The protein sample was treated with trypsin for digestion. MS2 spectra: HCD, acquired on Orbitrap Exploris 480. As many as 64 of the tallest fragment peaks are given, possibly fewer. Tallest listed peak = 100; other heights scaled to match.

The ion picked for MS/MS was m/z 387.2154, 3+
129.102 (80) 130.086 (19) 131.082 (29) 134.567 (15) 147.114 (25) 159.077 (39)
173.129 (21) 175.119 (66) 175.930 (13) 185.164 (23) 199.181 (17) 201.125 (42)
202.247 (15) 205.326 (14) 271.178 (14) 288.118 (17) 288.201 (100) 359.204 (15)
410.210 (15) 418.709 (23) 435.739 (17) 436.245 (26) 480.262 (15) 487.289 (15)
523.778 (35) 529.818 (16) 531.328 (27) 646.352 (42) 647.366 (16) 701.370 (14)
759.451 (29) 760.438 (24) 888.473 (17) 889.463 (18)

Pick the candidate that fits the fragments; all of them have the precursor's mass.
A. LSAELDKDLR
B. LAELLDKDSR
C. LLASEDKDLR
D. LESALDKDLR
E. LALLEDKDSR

A: LSAELDKDLR. Compare the matched b and y ions: 8 for A, 2 for B, 5 for C, 5 for D and 2 for E.

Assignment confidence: high
Peak annotations: 131.082 (internal SA-CO) | 159.077 (internal SA) | 173.129 (a2) | 175.119 (y1) | 201.125 (b2) | 271.178 (y2-NH3) | 288.118 (internal SAE) | 288.201 (y2) | 435.739 (y7-H2O²⁺) | 480.262 (y8²⁺) | 523.778 (y9²⁺) | 531.328 (y4) | 646.352 (y5) | 888.473 (y7)